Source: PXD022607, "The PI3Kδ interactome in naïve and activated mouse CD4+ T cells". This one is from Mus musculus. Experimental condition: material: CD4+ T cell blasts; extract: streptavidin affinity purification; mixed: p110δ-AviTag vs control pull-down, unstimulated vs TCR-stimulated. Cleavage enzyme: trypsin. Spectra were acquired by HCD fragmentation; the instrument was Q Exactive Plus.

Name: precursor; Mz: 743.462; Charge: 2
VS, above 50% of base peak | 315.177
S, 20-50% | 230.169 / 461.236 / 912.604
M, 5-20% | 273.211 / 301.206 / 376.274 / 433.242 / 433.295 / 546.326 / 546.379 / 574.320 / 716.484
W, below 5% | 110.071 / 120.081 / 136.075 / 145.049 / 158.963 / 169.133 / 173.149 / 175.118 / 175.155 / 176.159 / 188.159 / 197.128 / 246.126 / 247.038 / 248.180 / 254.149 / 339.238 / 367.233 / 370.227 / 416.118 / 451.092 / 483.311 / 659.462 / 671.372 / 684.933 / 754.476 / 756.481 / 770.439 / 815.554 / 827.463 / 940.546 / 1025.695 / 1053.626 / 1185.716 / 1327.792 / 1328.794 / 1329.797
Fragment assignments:
* 169.133 = PV-CO internal
* 197.128 = PV internal
* 230.169 = whole tag
* 254.149 = PVG internal
* 273.211 = a_1
* 301.206 = b_1
* 367.233 = IPVG internal
* 376.274 = y_1
* 433.242 = a_2
* 433.295 = y_2
* 461.236 = b_2
* 546.326 = a_3
* 546.379 = y_3
* 574.320 = b_3
* 659.462 = y_4
* 671.372 = b_4
* 716.484 = y_5
* 770.439 = b_5
* 815.554 = y_6
* 827.463 = b_6
* 912.604 = y_7
* 940.546 = b_7
* 1025.695 = y_8
* 1053.626 = b_8
* 1185.716 = y_9
Peptide call: (tmt)-AC(cam)IPVGLLGK(tmt)
Conf.: very strong, 99%
Modified residues: a TMT 6/10/11-plex tag on the N-terminus, carbamidomethylation on C2 and a TMT 6/10/11-plex tag on K10
Molecular formula: C62[13C]8H122N14[15N]2O16S
Theoretical neutral mass: 1484.9155 Da
Matched intensity: 57%
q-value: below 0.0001
Observed mass: 1484.909 Da
Order not shown by the fragments: none